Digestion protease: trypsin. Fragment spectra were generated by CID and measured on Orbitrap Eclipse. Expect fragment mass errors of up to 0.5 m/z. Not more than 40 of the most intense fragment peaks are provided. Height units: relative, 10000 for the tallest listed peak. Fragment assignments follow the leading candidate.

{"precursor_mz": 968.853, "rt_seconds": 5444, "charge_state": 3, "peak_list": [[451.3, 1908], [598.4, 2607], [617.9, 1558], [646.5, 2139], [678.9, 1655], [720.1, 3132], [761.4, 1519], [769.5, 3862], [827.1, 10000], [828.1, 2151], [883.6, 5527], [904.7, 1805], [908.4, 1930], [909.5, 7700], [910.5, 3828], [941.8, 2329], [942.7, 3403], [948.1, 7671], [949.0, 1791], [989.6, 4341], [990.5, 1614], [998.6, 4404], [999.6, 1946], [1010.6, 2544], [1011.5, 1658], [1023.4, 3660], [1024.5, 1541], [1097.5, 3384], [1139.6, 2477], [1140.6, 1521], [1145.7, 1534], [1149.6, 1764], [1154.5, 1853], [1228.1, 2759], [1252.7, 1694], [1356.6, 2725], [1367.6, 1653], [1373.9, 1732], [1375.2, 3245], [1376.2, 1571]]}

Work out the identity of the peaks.
y1 +K[+304.2071] 451.3, y2 +F 598.4, y5 +PTL 909.5, y6 +T 1010.6, y7 +E 1139.6, y8 +I 1252.7, y9 +D 1367.6, y13(2+) 904.7, b7(2+) 617.9, b8(2+) +G 646.5, b9(2+) +F 720.1, b10(2+) +V 769.5, b11(2+) +D 827.1, b12(2+) +I 883.6, b13(2+) +E 948.1, b14(2+) +T 998.6, b18(2+) 1228.1, b14-H2O(2+) 989.6, b6 or b16(2+) 1097.5, y17-H2O(2+) or b17-NH3(2+) 1145.7, y17(2+) or b17(2+) 1154.5, y5+i 910.5, y6+i 1011.5, y7+i 1140.6

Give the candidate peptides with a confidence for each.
{"[+304.2071]-EYLC[+57.0215]NLHGFVDIETPTLFK[+304.2071]": 0.99}

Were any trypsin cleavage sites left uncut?
It has none.

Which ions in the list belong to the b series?
b7, b8, b9, b10, b11, b12, b13, b14 and b18.